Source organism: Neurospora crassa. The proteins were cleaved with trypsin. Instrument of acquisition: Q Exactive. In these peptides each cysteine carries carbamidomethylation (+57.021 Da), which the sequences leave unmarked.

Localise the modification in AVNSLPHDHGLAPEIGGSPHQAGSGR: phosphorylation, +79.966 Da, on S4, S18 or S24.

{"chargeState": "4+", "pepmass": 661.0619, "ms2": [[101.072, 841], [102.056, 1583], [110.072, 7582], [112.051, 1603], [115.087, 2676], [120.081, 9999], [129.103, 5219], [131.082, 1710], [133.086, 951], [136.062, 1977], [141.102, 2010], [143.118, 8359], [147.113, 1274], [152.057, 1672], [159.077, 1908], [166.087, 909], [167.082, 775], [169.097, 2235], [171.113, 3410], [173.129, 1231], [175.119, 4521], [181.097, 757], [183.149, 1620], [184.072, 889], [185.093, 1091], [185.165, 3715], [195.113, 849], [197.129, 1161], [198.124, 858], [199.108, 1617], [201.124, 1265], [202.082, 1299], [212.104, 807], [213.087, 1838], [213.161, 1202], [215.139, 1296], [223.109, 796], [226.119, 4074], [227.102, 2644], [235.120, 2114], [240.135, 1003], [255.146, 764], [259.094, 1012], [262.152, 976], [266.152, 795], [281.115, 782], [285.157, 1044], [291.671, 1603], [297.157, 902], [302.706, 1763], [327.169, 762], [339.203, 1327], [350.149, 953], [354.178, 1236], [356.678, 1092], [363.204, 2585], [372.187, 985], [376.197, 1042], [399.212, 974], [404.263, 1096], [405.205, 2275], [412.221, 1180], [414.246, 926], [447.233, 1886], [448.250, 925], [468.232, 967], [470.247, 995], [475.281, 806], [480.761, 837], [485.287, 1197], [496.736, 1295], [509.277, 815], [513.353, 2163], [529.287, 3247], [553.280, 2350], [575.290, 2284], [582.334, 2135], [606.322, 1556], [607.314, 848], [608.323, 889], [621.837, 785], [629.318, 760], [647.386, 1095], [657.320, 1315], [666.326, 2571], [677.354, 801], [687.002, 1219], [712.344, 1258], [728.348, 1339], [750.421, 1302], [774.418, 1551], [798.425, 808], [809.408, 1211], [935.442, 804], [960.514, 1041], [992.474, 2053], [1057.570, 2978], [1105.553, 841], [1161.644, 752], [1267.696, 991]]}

The site is S18, and the peptide is written AVNSLPHDHGLAPEIGGS[Phospho]PHQAGSGR. The modification must be on S18, not on S24, to fit y8²⁺ at 405.205, y5 at 447.233 and y6 at 575.290. When tested against b4 at 372.187 and b6 at 582.334, the placement at S18 holds and the placement at S4 does not.

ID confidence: 0.99
What each peak is: 101.072: imm(Q), 102.056: imm(E), 110.072: imm(H), 143.118: a2, 171.113: b2, 175.119: y1, 184.072: internal-GSG-H2O, 202.082: internal-GSG, 285.157: b3, 339.203: internal-GLAP, 350.149: internal-PHD, 354.178: b4-H2O, 356.678: y7²⁺, 372.187: b4, 376.197: y4, 405.205: y8²⁺, 412.221: internal-NSLP, 447.233: y5, 468.232: y10-H3PO4²⁺, 496.736: y11-H3PO4²⁺, 553.280: y12-H3PO4²⁺, 575.290: y6, 582.334: b6, 666.326: y14-H3PO4²⁺, 712.344: y7, 809.408: y8, 935.442: y10-H3PO4, 992.474: y11-H3PO4, 1105.553: y12-H3PO4